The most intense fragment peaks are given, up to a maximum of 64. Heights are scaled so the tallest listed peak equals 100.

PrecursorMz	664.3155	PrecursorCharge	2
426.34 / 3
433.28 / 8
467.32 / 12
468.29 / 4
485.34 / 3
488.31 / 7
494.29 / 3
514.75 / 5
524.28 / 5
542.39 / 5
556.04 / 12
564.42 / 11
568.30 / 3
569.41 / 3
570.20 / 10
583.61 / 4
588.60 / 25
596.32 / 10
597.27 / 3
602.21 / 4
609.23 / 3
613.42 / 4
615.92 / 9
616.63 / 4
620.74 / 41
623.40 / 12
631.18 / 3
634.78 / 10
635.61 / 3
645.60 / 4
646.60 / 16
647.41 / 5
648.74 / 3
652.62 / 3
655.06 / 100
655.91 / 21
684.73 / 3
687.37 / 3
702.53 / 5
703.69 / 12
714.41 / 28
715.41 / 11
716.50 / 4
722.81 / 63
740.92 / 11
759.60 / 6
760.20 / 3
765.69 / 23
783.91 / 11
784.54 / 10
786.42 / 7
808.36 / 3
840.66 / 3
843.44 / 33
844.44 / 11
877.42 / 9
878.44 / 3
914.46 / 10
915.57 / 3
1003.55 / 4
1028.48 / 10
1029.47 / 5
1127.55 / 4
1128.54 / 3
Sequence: EAVNAGYEM[Oxidation]SLK
Chance of being right: 99%
Mods: oxidation on M9
Chemical formula: C56H90N14O21S
Calculated mass: 1326.6126 Da
Share of listed intensity explained: 35%
Protein match: Enoyl-CoA hydratase, mitochondrial (A0A8W8ICD2)
Protein's organism: Magallana gigas
Precursor neutral mass: 1326.616 Da
Marked peaks: 467.32 [b5-H2O], 485.34 [b5], 494.29 [y4], 524.28 [b6-H2O], 542.39 [b6], 564.42 [y10++], 623.40 [y5], 655.06 [parent-H2O++], 687.37 [b7-H2O], 786.42 [y6], 843.44 [y7], 844.44 [y7 isotope], 914.46 [y8], 915.57 [y8 isotope], 1028.48 [y9], 1029.47 [y9 isotope], 1127.55 [y10], 1128.54 [y10 isotope]

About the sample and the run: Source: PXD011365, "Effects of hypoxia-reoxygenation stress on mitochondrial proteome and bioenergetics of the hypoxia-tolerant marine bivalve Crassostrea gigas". The biological material was derived from Magallana gigas. Recorded for this sample: material: gill mitochondria; extract: phosphoprotein-enriched mitochondrial proteins. Digestion of the proteins employed trypsin. Fragments were measured at unit resolution, so match them within 0.5 m/z.